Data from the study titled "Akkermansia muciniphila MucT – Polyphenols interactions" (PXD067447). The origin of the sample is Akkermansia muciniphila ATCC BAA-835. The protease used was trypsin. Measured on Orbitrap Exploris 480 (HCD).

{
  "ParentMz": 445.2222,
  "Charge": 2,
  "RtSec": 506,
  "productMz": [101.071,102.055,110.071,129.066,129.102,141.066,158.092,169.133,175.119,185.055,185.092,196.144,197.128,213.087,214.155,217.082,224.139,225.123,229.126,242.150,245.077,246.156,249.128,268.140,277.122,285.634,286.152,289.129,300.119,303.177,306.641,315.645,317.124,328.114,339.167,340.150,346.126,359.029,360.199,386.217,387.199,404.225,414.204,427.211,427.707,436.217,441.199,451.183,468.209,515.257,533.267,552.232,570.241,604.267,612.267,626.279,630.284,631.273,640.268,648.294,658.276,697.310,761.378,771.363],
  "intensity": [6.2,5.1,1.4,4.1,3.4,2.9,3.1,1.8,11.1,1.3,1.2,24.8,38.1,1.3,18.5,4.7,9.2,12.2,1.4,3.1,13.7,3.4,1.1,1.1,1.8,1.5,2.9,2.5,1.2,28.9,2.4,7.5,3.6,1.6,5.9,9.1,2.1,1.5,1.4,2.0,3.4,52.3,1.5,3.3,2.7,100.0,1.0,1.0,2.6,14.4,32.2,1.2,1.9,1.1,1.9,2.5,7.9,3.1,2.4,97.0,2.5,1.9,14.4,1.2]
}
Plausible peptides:
* QLDETGAR, probability 0.99
Modifications: none
Backbone bonds with an ion: 7 of 7
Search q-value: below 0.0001
Protein: Protein translocase subunit SecA (secA, B2UPV6)
Order not shown by the fragments: none
Matched peaks:
mz,ion
101.07,a1
102.06,immonium E
129.07,internal-GA
158.09,y1-NH3
175.12,y1
214.16,a2
217.08,internal-DE-CO
224.14,b2-H2O
225.12,b2-NH3
229.13,y2-NH3
242.15,b2
245.08,internal-DE
246.16,y2
286.15,y3-NH3
303.18,y3
315.65,y6-H2O(2+)
328.11,internal-DET-H2O
339.17,b3-H2O
340.15,b3-NH3
346.13,internal-DET
386.22,y4-H2O
387.20,y4-NH3
404.23,y4
436.22,parent-H2O(2+)
468.21,b4-H2O
515.26,y5-H2O
533.27,y5
570.24,b5-NH3
626.28,b6-H2O
630.28,y6-H2O
631.27,y6-NH3
648.29,y6
697.31,b7-H2O
761.38,y7